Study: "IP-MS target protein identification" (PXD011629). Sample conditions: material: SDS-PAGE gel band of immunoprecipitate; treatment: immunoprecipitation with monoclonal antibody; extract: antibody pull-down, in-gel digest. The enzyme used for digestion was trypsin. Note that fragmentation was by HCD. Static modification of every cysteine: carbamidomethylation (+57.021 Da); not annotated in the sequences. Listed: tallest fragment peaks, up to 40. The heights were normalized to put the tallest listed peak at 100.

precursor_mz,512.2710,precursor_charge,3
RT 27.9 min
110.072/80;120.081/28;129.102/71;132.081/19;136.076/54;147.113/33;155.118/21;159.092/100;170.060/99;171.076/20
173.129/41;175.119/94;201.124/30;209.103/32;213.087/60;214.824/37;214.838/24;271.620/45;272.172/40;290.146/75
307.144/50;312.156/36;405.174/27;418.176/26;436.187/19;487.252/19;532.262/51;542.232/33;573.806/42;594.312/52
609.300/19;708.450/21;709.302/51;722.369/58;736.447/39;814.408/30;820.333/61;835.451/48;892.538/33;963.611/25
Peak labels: 175.119 y1 +R, 272.172 y2 +P, 594.312 y5 +GHQ, 722.369 y6 +Q, 835.451 y7 +I, 573.806 y10++ +PDV, 201.124 b2 +LS, 173.129 a2, 312.156 PDV internal, 110.072 imm H
Possible identities:
#1 LSTSPDVIQGHQPR (0.99)
Formula: C65H107N21O22 | Cleavages seen: 7 of 13 | Species: Homo sapiens | Observed mass: 1533.791 Da | Residues whose order the peaks leave open: L1-S2, T3-S4, P5-V7, G10-Q12